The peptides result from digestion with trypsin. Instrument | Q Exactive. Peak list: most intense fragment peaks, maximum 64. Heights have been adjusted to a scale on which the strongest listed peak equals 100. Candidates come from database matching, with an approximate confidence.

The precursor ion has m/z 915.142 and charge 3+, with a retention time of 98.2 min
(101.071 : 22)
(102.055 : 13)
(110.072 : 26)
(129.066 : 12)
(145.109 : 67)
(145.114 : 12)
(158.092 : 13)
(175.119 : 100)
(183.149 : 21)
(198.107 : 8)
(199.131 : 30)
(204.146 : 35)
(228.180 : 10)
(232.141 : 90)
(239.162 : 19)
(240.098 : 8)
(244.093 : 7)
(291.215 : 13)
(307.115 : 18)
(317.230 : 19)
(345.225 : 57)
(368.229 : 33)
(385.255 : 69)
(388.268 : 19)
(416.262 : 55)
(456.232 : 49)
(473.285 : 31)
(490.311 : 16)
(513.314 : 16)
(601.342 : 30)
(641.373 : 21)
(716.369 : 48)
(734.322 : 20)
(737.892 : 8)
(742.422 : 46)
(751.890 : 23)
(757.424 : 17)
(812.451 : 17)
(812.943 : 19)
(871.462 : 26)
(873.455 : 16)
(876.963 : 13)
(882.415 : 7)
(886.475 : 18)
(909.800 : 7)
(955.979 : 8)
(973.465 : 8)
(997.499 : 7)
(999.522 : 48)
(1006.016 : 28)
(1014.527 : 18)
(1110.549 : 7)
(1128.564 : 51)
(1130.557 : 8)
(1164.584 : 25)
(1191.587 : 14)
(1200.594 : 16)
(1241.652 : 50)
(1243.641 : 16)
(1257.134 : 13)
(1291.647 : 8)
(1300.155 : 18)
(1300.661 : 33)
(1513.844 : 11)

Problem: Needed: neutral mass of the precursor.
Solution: 2742.404 Da = 3 × (m/z − 1.00728).

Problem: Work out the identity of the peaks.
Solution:
y1: 175.119
y3: 385.255
y4: 513.314
y5: 641.373
y6: 742.422
y7: 871.462
y8: 999.522
y9: 1128.564
y10: 1241.652
y11: 1513.844
y11²⁺: 757.424
y15²⁺: 1014.527
y18²⁺: 1164.584
b1: 232.141
b2: 345.225
b3: 416.262
b4: 473.285
b5: 601.342
b6: 716.369
b8: 973.465
b11²⁺: 751.890
y1-NH3: 158.092
y3-NH3: 368.229
y9-H2O: 1110.549
y12-H2O²⁺: 812.451
y12-NH3²⁺: 812.943
y13-H2O²⁺: 876.963
y15-NH3²⁺: 1006.016
y19-NH3²⁺: 1191.587
a1: 204.146
a2: 317.230
a3: 388.268
int(AG): 129.066
int(QD): 244.093
imm Q: 101.071
imm E: 102.055
cleaved tag: 145.109

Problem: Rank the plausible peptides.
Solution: {"[iTRAQ4plex]-SLAGQDQEEQK[iTRAQ4plex]LEQETQQPLR": "99%"}

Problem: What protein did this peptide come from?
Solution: Nestin (Nes, Q6P5H2), residues 1032 to 1052.

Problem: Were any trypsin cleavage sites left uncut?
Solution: Uncut after K11; total 1.

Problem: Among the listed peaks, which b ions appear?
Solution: b1, b2, b3, b4, b5, b6, b8 and b11.